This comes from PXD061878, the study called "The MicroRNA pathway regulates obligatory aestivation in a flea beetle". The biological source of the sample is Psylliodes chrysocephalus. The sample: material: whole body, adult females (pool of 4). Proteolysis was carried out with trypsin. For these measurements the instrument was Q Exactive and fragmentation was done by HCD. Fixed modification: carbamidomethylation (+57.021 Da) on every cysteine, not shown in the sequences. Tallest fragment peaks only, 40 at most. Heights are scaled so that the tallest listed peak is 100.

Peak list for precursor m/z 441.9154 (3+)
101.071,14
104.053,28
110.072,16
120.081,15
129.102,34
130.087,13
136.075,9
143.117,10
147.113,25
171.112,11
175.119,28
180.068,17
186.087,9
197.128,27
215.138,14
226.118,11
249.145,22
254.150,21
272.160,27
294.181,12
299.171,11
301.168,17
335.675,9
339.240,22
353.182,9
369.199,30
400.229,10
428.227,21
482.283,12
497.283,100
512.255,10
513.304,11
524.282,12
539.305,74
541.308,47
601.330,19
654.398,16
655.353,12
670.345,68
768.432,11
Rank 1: NKGQLIMGIGHR
Confidence: 99%
Modifications: none; Formula: C56H98N20O15S; Calculated monoisotopic mass: 1322.7241 Da; Precursor mass error: +0.2 ppm; Matched intensity: 46%; From protein: ATP-citrate synthase (PSYICH_LOCUS3022, A0A9P0CK62); Order not fixed by the main ion series: N1-Q4, G10-H11
Marked peaks: 101.07 imm(Q); 104.05 imm(M); 110.07 imm(H); 175.12 y1; 186.09 GQ internal; 226.12 b2-NH3; 299.17 GQL internal; 335.68 y6++; 369.20 y3; 428.23 b4; 482.28 y4; 524.28 b5-NH3; 539.31 y5; 541.31 b5; 654.40 b6; 670.35 y6
Likely also present: LGTLPPQR (2+, m/z 441.26): 171.11 b2; 272.16 b3; 400.23 y3; 497.28 y4; 768.43 y7